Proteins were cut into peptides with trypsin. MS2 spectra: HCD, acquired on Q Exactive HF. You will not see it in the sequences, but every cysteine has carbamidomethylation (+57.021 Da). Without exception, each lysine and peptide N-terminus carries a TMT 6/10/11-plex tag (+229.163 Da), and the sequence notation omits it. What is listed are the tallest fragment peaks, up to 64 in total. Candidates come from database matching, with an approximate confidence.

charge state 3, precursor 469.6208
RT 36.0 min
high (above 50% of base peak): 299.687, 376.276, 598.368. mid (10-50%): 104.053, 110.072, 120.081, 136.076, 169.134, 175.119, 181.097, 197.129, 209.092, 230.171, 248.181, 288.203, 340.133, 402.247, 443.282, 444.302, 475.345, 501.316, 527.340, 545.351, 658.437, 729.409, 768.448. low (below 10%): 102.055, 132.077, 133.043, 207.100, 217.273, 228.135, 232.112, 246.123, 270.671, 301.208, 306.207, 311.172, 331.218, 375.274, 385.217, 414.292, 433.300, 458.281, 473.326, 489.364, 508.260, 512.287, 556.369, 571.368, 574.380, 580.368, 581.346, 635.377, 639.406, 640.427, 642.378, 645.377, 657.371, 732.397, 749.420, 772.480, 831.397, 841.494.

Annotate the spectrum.
376.276 → y1 +K
475.345 → y2 +V
635.377 → y3 +C
749.420 → y4 +N
331.218 → b1 +T
444.302 → b2 +I
545.351 → b3 +T
658.437 → b4 +I
772.480 → b5 +N
732.397 → y4-NH3
527.340 → b3-H2O
640.427 → b4-H2O
133.043 → imm(C(cam))
230.171 → intact tag

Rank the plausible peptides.
TITINCVK
Confidence: 99%
Alternative assignments: none